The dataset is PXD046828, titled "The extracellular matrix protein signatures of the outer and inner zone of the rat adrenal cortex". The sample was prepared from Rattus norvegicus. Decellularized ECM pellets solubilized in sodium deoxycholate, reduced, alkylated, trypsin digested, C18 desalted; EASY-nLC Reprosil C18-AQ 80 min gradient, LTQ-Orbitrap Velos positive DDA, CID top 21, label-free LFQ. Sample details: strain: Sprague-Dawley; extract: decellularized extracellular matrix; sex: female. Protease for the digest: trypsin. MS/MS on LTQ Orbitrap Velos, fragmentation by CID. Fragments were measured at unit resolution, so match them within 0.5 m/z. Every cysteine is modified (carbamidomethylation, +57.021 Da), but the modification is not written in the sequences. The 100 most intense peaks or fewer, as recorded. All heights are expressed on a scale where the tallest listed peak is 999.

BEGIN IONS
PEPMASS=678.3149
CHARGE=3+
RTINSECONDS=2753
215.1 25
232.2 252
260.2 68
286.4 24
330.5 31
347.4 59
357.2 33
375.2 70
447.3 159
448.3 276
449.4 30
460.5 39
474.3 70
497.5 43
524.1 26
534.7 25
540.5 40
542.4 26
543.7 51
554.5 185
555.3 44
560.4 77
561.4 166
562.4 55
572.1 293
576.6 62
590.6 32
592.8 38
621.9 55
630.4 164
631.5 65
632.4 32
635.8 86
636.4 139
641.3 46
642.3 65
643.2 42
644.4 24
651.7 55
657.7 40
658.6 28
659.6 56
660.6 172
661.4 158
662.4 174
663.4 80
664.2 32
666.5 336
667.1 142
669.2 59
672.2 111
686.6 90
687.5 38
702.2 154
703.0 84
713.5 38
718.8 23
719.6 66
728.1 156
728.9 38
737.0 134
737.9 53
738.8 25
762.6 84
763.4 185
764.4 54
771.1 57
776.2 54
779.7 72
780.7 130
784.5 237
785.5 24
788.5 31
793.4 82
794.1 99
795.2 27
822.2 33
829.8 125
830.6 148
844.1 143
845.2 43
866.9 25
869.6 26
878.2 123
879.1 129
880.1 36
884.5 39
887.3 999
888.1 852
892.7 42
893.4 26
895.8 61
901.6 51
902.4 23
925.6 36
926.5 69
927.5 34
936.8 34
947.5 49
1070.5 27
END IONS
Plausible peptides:
- CVDVRPGYCYTTLTN[Deamidated]GR	0.98
Elemental formula: C85H133N25O29S2
Calculated mass: 2031.9142 Da
Precursor error: +4.2 ppm
Explained intensity: 45%
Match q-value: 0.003
From protein: Fibrillin-1 (Fbn1, A6HPX0)
Position in protein: 328-344
Taxon: Rattus norvegicus
Precursor neutral mass: 2031.923 Da
Order not fixed by the main ion series: C1-V2, P6-Y8, G16-R17
Identified fragments: 887.3: y15²⁺, 448.3: y4, 232.2: y2, 784.5: b7 or b13-H2O²⁺, 763.4: y7, 554.5: b9²⁺, 662.4: y6, 561.4: y5, 630.4: b5, 728.1: b12-H2O²⁺, 702.2: y12²⁺, 844.1: b14²⁺, 737.0: b12²⁺, 780.7: y13²⁺, 829.8: y14²⁺, 686.6: b11²⁺, 635.8: b10²⁺, 793.4: b13²⁺, 663.4: y6+i, 375.2: b3, 926.5: y8, 260.2: b2, 631.5: b5+i, 562.4: y5+i, 764.4: y7+i, 947.5: b8, 927.5: y8+i, 449.4: y4+i